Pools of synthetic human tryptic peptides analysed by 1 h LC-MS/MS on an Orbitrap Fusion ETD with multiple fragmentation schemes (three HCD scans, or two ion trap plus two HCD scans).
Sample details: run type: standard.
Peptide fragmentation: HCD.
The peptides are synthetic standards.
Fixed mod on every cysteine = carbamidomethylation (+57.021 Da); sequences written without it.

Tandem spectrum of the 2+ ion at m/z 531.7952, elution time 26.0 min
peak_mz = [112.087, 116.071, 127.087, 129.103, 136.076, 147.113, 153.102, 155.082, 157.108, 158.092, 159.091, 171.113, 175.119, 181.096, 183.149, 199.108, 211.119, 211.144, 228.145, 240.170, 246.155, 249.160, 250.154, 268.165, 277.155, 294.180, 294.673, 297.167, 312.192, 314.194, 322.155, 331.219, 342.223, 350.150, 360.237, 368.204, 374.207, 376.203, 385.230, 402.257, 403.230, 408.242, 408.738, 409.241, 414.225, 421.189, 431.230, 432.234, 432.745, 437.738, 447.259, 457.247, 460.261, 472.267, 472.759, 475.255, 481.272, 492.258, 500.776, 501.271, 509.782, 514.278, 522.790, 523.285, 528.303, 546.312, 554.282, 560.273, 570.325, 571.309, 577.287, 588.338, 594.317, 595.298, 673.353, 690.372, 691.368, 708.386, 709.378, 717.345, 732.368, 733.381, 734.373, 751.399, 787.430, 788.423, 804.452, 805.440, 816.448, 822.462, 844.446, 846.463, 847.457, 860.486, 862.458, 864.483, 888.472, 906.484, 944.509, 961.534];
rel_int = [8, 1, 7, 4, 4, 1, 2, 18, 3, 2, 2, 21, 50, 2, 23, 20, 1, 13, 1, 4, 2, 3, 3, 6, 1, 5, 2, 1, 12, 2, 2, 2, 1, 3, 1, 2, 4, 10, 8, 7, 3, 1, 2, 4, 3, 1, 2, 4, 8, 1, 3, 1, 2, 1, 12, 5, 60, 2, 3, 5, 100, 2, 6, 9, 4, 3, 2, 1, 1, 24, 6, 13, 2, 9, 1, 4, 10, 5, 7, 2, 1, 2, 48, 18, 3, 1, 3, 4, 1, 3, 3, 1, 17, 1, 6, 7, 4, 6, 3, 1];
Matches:
* TPIYWARR	0.99
Molecular formula: C50H75N15O11; Bonds covered: 7 of 7; Measured neutral mass: 1061.576 Da; Order taken from the database: none
Peak annotations: y1 = 175.119, y2 = 331.219, y3 = 402.257, y4 = 588.338, y4^2+ = 294.673, y5 = 751.399, y5^2+ = 376.203, y6 = 864.483, y6^2+ = 432.745, y7 = 961.534, y7^2+ = 481.272, b2 = 199.108, b3 = 312.192, b4 = 475.255, b6 = 732.368, b7 = 888.472, y1-18 = 157.108, y1-17 = 158.092, y2-17 = 314.194, y3-17 = 385.230, y4-18 = 570.325, y4-17 = 571.309, y5-17 = 734.373, y6-17 = 847.457, y7-17 = 944.509, y7-17^2+ = 472.759, b2-18 = 181.096, b3-18 = 294.180, b4-18 = 457.247, a2 = 171.113, a4 = 447.259, precursor-18^2+ = 522.790, precursor-17^2+ = 523.285, int PI-28 = 183.149, int PI = 211.144, int AR = 228.145, int IY-28 = 249.160, int IY = 277.155, int YW-28 = 322.155, int YW = 350.150, int PIY = 374.207, int WAR = 414.225, int YWA = 421.189, int YWAR = 577.287, int PIYWAR = 787.430, imm R-17 = 112.087, imm Y = 136.076, imm W = 159.091